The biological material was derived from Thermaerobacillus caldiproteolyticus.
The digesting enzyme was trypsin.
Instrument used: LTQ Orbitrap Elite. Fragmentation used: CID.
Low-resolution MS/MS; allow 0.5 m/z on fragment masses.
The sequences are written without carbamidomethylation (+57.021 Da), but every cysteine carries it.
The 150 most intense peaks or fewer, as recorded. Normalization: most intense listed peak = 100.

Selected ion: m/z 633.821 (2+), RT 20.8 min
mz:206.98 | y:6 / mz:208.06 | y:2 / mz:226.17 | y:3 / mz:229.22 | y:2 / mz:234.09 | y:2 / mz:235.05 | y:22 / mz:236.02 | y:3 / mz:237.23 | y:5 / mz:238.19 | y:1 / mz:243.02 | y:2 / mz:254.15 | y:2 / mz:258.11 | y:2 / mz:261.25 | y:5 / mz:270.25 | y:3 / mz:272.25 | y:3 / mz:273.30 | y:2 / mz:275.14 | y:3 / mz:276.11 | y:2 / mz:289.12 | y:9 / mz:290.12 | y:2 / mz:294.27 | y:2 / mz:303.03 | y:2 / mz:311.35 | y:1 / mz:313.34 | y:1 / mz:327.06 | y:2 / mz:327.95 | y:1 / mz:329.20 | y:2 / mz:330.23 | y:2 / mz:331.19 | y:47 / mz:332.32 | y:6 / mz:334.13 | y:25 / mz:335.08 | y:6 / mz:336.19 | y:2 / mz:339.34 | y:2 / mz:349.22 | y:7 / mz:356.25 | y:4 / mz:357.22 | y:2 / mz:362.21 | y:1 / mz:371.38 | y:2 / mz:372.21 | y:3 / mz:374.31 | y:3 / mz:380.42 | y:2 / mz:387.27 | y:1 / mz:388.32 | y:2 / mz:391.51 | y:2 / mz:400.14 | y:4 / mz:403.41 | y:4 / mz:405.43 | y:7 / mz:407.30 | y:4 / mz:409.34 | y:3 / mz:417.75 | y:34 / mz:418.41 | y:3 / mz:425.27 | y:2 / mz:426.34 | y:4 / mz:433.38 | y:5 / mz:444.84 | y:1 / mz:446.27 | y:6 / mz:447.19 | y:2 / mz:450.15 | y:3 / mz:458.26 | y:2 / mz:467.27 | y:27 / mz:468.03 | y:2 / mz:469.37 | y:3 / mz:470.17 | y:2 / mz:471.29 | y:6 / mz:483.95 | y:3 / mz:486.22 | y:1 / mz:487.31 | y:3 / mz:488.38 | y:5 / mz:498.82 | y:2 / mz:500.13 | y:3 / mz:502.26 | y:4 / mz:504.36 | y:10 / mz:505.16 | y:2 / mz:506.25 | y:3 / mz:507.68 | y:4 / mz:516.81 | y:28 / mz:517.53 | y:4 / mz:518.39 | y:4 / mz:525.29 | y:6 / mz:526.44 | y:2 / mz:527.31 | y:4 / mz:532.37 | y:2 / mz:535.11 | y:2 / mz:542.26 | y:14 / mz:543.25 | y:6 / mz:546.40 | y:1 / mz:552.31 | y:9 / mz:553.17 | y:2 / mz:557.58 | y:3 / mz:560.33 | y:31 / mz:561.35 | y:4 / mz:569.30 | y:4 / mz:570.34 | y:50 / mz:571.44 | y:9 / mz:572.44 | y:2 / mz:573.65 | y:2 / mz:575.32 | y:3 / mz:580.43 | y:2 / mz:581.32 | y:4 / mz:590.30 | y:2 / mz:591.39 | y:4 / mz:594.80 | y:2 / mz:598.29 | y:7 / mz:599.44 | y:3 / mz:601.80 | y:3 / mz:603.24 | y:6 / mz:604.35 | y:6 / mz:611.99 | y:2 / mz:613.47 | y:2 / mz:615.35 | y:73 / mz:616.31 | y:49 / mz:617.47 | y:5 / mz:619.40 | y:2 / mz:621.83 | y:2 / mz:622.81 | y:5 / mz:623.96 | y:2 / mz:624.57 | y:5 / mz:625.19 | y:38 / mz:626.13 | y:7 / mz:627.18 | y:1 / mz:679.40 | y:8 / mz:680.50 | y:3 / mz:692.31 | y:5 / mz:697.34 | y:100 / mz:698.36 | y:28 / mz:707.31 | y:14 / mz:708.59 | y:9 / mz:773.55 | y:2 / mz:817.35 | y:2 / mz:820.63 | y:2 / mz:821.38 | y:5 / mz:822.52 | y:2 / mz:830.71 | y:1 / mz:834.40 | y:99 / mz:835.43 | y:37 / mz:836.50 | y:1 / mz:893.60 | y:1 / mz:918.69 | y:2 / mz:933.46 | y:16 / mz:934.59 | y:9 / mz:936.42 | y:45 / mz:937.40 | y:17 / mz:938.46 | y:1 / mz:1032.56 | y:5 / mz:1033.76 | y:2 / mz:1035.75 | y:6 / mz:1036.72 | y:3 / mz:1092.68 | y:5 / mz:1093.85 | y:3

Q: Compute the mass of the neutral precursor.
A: Computed: 1265.627 Da. Method: (m/z − 1.00728) × 2.

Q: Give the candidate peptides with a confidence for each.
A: YAVVHHNDVGR
Conf.: very strong

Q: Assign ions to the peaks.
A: 697.34 is y6, 834.40 is y7, 570.34 is b5, 331.19 is y3, 936.42 is b8, 625.19 is precursor-H2O^2, 835.43 is y7 isotope, 417.75 is y7^2, 560.33 is y5, 516.81 is y9^2, 698.36 is y6 isotope, 467.27 is y8^2, 334.13 is b3, 235.05 is b2, 937.40 is b8 isotope, 933.46 is y8, 707.31 is b6, 542.26 is y5-H2O or a5, 934.59 is y8 isotope, 552.31 is b5-H2O or y10^2, 571.44 is b5 isotope, 446.27 is y4, 1032.56 is y9, 821.38 is b7, 561.35 is y5 isotope, 447.19 is y4 isotope, 822.52 is b7 isotope

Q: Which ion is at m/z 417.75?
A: The peak at m/z 417.75 is assigned to y7^2, which represents the last 7 residues (HHNDVGR), charge 2+.

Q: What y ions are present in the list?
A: y3, y4, y5, y6, y7, y8 and y9.